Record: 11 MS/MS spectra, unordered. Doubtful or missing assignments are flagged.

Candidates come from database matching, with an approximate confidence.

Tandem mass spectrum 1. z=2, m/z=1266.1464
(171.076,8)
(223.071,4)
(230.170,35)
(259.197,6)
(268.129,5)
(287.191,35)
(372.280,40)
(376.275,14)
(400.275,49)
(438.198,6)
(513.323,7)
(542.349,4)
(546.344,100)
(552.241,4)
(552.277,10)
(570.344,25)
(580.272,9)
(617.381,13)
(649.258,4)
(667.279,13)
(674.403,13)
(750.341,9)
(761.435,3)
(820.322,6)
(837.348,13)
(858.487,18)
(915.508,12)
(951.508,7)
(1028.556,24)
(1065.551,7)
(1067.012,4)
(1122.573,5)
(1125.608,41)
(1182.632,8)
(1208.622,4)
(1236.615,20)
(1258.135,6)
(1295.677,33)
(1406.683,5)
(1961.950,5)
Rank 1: (+229.16)-GLP(+15.99)GPP(+15.99)GNNGNP(+15.99)GPP(+15.99)GPSGAP(+15.99)GK(+229.16) (medium)
Peak annotations:
171.08 int P(+15.99)G
230.17 intact tag
259.20 a1+
268.13 int P(+15.99)GP
287.19 b1+
372.28 a2+
376.28 y1+
400.28 b2+
438.20 int P(+15.99)GPP(+15.99)G
513.32 b3+
542.35 a4+
546.34 y3+
552.24 int P(+15.99)GPP(+15.99)GN
570.34 b4+
617.38 y4+
674.40 y5+
761.44 y6+
858.49 y7+
915.51 y8+
951.51 b8+
1028.56 y9+
1065.55 b9+
1122.57 b10+
1125.61 y10+
1182.63 y11+
1208.62 a11+
1236.62 b11+
1295.68 y12+
1406.68 b13+
1961.95 y19+

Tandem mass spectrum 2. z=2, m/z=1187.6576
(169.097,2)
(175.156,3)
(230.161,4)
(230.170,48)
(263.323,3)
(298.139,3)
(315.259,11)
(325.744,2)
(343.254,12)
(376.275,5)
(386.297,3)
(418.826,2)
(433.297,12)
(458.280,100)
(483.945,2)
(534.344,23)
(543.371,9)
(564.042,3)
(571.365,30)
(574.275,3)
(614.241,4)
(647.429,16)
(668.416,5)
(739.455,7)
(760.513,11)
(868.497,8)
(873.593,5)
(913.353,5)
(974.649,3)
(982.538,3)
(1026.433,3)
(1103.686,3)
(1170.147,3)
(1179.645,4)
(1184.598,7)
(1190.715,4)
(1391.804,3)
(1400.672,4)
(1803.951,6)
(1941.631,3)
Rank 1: (+229.16)-IDLPAENSN(+0.98)SETIIITGK(+229.16) (fairly high); (+229.16)-IDLPAEN(+0.98)SNSETIIITGK(+229.16) (very low)
PTMs: a TMT 6/10/11-plex tag on the N-terminus, deamidation on N9 and a TMT 6/10/11-plex tag on K18 | Source protein: Vigilin (Hdlbp, Q8VDJ3) | Residues: 615-632 | Residues whose order the peaks leave open: S8-N9
Peak annotations (best match):
169.10 int PA
230.17 intact tag
298.14 int PAE
315.26 a1+
343.25 b1+
376.28 y1+
433.30 y2+
458.28 b2+
534.34 y3+
543.37 a3+
571.37 b3+
614.24 int PAENSN(+0.98)
647.43 y4+
668.42 b4+
739.46 b5+
760.51 y5+
868.50 b6+
873.59 y6+
974.65 y7+
982.54 b7+
1103.69 y8+
1184.60 b9+
1190.72 y9+
1400.67 b11+
1803.95 y15+

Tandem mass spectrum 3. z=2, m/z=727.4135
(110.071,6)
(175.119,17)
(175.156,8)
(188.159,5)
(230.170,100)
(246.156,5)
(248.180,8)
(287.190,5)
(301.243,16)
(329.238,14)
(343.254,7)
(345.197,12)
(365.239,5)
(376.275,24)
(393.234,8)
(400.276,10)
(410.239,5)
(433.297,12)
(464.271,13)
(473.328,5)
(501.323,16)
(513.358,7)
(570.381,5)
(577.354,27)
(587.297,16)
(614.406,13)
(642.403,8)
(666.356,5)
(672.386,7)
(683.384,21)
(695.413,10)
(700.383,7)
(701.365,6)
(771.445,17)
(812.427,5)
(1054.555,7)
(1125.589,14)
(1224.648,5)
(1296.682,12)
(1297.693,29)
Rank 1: (+229.16)-VAIEEP(+15.99)GPGLAR (very low); (+229.16)-VAIEEPGP(+15.99)GLAR (very low)
Peak annotations (best match):
175.12 y1+
230.17 intact tag
246.16 y2+
301.24 a1+
329.24 b1+
400.28 b2+
513.36 b3+
614.41 a4+
642.40 b4+
666.36 y7-NH3+
683.38 y7+
771.45 b5+
812.43 y8+
1054.56 y10+
1125.59 y11+

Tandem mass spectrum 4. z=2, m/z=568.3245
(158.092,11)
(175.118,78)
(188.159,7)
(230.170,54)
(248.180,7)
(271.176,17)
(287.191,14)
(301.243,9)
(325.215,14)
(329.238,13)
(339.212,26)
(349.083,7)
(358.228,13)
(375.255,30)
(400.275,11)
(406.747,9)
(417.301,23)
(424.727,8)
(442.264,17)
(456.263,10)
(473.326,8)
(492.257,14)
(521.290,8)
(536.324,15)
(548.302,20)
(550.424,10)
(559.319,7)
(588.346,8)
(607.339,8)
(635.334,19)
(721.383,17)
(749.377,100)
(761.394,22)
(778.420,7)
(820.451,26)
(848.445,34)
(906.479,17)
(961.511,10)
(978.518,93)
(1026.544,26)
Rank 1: (+229.16)-GAW(+3.99)SNVLR (fairly high)
PTMs: a TMT 6/10/11-plex tag on the N-terminus and oxidation to kynurenine on W3 | Residues whose order the peaks leave open: none
Peak annotations:
158.09 y1-NH3+
175.12 y1+
230.17 intact tag
271.18 y2-NH3+
287.19 b1+
358.23 b2+
548.30 b3+
559.32 precursor-H2O++
588.35 y5+
607.34 a4+
635.33 b4+
721.38 a5+
749.38 b5+
761.39 y6-NH3+
778.42 y6+
820.45 a6+
848.45 b6+

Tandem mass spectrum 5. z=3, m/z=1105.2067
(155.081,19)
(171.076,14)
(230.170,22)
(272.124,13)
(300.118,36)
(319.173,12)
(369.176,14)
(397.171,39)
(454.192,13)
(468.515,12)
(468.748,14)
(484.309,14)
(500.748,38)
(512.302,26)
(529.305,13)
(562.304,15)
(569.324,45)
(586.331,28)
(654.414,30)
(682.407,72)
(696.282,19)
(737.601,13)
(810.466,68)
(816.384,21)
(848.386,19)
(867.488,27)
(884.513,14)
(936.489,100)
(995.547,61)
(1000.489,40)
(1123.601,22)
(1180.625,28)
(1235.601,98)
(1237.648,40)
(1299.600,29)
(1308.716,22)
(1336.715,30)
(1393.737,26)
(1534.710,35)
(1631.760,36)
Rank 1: (+229.16)-GPQGLQGQQGGVGPAGPP(+15.99)GEP(+15.99)GEP(+15.99)GPM(+15.99)GPIGSR (low); (+229.16)-GPQGLQGQQGGVGPAGPP(+15.99)GEP(+15.99)GEP(+15.99)GP(+15.99)MGPIGSR (very low)
Peak annotations (best match):
155.08 int GP
171.08 int P(+15.99)G
230.17 intact tag
300.12 int P(+15.99)GE
319.17 y3+
397.17 int PP(+15.99)GE
468.75 y10-CH4SO++
484.31 a3+
500.75 y10++
512.30 b3+
529.31 y5+
569.32 b4+
586.33 y6+
654.41 a5+
682.41 b5+
810.47 b6+
816.38 y17-CH4SO++
848.39 y17++
867.49 b7+
936.49 y10-CH4SO+
995.55 b8+
1000.49 y10+
1123.60 b9+
1180.63 b10+
1235.60 y13-CH4SO+
1237.65 b11+
1299.60 y13+
1308.72 a12+
1336.72 b12+
1393.74 b13+
1534.71 y16-CH4SO+
1631.76 y17-CH4SO+

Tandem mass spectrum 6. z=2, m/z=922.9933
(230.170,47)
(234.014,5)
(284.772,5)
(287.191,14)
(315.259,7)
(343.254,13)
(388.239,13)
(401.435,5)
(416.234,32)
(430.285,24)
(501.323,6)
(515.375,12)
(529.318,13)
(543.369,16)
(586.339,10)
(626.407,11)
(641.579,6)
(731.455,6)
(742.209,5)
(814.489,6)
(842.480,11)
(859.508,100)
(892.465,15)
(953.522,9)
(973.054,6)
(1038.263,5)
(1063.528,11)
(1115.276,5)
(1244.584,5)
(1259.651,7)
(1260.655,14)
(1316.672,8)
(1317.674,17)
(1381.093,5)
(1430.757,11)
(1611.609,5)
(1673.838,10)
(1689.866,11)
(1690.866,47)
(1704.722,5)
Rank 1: (+229.16)-GELGPVGNP(+15.99)GPAGPAGPR (very low)
Peak annotations:
230.17 intact tag
287.19 b1+
388.24 a2+
416.23 b2+
501.32 a3+
529.32 b3+
586.34 b4+
892.47 y10+
953.52 b8+
1063.53 y12+
1259.65 y14+
1316.67 y15+

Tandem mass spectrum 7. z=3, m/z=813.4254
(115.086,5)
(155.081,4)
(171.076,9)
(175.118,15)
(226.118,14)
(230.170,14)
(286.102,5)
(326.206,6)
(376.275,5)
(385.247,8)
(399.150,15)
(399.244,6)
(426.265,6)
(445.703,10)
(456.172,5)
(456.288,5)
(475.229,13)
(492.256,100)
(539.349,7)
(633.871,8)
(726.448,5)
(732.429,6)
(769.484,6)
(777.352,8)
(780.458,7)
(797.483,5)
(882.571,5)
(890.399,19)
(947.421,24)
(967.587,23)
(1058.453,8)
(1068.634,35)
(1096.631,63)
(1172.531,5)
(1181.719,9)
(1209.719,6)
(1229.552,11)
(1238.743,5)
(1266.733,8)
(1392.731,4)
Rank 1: (+229.16)-RGLP(+15.99)GALGEIGPQGP(+15.99)P(+15.99)GDP(+15.99)GFR (medium)
Peak annotations:
155.08 int GP
171.08 int P(+15.99)G
175.12 y1+
226.12 int PQ
230.17 intact tag
286.10 int P(+15.99)GD
326.21 b4-H2O++
399.15 int P(+15.99)P(+15.99)GD
399.24 b6++
426.27 b2-NH3+
445.70 y8++
456.17 int P(+15.99)GDP(+15.99)G
475.23 y4-NH3+
492.26 y4+
539.35 b3-NH3+
633.87 b11++
726.45 b5+
769.48 a6+
777.35 y7+
780.46 b6-NH3+
797.48 b6+
890.40 y8+
947.42 y9+
967.59 b8+
1058.45 y10-NH3+
1068.63 a9+
1096.63 b9+
1172.53 y11+
1181.72 a10+
1209.72 b10+
1229.55 y12+
1238.74 a11+
1266.73 b11+

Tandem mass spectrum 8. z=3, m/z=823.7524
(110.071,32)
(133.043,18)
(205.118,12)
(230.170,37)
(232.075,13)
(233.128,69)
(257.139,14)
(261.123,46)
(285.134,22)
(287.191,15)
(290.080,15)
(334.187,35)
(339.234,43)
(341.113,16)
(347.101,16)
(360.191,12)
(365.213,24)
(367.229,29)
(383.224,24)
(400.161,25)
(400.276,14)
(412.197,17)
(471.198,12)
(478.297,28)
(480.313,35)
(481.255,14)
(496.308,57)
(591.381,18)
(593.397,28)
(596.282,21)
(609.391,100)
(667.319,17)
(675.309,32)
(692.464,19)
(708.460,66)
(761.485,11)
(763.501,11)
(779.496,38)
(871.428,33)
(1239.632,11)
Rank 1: (+229.16)-H(+15.99)IIVAC(+57.02)EGNPYVPVHFDASV (low)
Peak annotations:
110.07 immonium H
133.04 immonium C(cam)
205.12 y2+
230.17 intact tag
232.08 int AC(+57.02)
233.13 int PY-CO
257.14 int HF-CO
261.12 int PY
285.13 int HF
290.08 int C(+57.02)E
334.19 int PVH
347.10 int C(+57.02)EG
360.19 int PYV
383.22 b1+
400.16 int HFD
471.20 int HFDA
478.30 b2-H2O+
481.26 int PVHF
496.31 b2+
591.38 b3-H2O+
596.28 int PVHFD
609.39 b3+
667.32 int PVHFDA
675.31 y6+
708.46 b4+
761.49 b5-H2O+
779.50 b5+
871.43 y8+
1239.63 b9+

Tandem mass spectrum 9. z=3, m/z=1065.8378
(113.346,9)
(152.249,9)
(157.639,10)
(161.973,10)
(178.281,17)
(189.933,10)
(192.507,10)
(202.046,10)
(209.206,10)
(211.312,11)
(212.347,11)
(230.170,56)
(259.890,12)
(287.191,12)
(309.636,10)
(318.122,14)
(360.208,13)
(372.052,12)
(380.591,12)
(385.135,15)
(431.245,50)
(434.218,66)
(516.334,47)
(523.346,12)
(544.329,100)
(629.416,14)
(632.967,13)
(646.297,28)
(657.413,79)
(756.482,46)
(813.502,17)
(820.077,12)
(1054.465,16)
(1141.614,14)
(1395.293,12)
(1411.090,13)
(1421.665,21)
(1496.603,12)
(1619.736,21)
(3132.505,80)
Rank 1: (+229.16)-GSGIIVGPDDSAVDM(+15.99)DEC(+57.02)K(+229.16)EPDVC(+57.02)R (low); (+229.16)-GSGIIVGP(+15.99)DDSAVDMDEC(+57.02)K(+229.16)EPDVC(+57.02)R (very low)
Source protein: Fibrillin-1 (Fbn1, Q61554) | Residues: 2116-2140
Peak annotations (best match):
230.17 intact tag
287.19 b1+
318.12 y2-NH3+
385.14 int GPDD
431.25 b3+
434.22 y3+
516.33 a4+
544.33 b4+
629.42 a5+
646.30 y5+
657.41 b5+
756.48 b6+
813.50 b7+
1421.67 y9+
1619.74 y11-CH4SO+

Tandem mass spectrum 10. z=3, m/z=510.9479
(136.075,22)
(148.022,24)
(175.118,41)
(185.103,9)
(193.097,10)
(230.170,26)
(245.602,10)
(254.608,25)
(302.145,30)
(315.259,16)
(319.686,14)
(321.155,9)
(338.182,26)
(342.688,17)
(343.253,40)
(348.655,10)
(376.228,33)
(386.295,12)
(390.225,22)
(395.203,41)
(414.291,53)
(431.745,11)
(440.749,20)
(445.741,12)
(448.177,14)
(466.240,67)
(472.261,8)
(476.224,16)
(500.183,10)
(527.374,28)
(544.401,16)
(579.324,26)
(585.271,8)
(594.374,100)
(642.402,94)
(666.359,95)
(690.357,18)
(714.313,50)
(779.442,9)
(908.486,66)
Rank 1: (+229.16)-LALDIEIATYR with an aluminium ion in place of three protons (+23.958 Da); the site is not settled (low); (+229.16)-LALDLEIATYR with an aluminium ion in place of three protons (+23.958 Da) (unlocalised) (low)
Peak annotations (best match):
136.08 immonium Y
175.12 y1+
230.17 intact tag
315.26 a1+
321.16 y2-NH3+
338.18 y2+
343.25 b1+
386.30 a2+
414.29 b2+
527.37 b3+
666.36 b4+
779.44 b5+
908.49 b6+

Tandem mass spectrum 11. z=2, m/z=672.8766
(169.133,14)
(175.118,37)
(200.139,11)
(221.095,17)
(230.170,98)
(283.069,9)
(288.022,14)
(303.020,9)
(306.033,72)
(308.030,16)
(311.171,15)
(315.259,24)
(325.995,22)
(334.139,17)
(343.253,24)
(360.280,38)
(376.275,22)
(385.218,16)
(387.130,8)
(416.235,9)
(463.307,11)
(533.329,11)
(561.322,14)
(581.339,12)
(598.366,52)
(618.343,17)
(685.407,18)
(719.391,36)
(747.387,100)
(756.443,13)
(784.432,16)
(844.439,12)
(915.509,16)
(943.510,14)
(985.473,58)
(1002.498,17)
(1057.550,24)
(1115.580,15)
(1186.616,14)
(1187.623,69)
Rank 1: (+229.16)-LW(+31.99)GEPVNLR (fairly high)
PTMs: a TMT 6/10/11-plex tag on the N-terminus and dioxidation on W2 | Residues whose order the peaks leave open: none
Peak annotations:
175.12 y1+
230.17 intact tag
311.17 int PVN
315.26 a1+
343.25 b1+
385.22 y3-NH3+
533.33 a2+
561.32 b2+
581.34 y5-NH3+
598.37 y5+
618.34 b3+
719.39 a4+
747.39 b4+
784.43 y7+
844.44 b5+
915.51 a6+
943.51 b6+
985.47 y8-NH3+
1002.50 y8+
1057.55 b7+

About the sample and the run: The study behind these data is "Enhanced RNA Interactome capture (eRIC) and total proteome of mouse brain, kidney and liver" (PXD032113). The material is from Mus musculus. Enzymatic digestion was performed using trypsin. Which instrument? Orbitrap Fusion Lumos.